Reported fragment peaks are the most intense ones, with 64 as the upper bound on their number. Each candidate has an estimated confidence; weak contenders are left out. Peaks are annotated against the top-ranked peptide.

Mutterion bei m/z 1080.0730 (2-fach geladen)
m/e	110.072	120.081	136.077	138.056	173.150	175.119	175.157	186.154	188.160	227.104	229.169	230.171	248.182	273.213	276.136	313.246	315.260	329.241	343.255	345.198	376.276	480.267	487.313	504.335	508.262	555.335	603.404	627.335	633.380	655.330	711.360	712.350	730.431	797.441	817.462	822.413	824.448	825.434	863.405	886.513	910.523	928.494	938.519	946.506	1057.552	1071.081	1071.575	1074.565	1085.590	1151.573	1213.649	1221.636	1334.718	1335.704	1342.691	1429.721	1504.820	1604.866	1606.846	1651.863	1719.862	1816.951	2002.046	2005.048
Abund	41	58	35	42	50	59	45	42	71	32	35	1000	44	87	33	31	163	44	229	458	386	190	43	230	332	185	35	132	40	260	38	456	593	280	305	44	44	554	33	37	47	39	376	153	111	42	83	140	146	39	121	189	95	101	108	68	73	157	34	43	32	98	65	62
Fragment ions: 376.276 y1+, 504.335 y2+, 633.380 y3+, 730.431 y4+, 817.462 y5+, 946.506 y6+, 1074.565 y7+, 1221.636 y8+, 1334.718 y9+, 1504.820 y11+, 345.198 b1+, 508.262 b2+, 655.330 b3+, 712.350 b4+, 825.434 b5+, 938.519 b6+, 1085.590 b7+, 1213.649 b8+, 1342.691 b9+, 1429.721 b10+, 487.313 y2-NH3+, 928.494 y6-H2O+, 480.267 a2+, 627.335 a3+, 797.441 a5+, 910.523 a6+, 1071.081 p-H2O++, 227.104 int PE, 276.136 int FQ, 120.081 Imm-F, 136.077 Imm-Y, 230.171 intact tag, 1071.575 p-H2O++ isotope
Putative peptide: (+229.16)-DYFGLLFQESPEQK(+229.16)
How sure: 0.99
Could also be: none close
Mods: a TMT 6/10/11-plex tag on the N-terminus and a TMT 6/10/11-plex tag on K14 | Chemical formula: C95[13C]8H153N19[15N]2O29 | Theoretical neutral mass: 2158.1352 Da | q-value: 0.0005 | Source protein: Band 4.1-like protein 2 (EPB41L2, O43491) | Location: 257-270 | Taxon: Homo sapiens | Neutral mass: 2158.131 Da | Stretches of unproven order: none

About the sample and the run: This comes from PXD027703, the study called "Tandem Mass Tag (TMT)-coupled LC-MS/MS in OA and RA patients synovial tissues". Species of origin: Homo sapiens. Recorded for this sample: run type: fraction series; material: synovial tissue; mixed groups: rheumatoid arthritis pools and osteoarthritis pools; extract: high pH reversed-phase peptide fraction. Digestion: trypsin. Data were collected with HCD fragmentation on Q Exactive.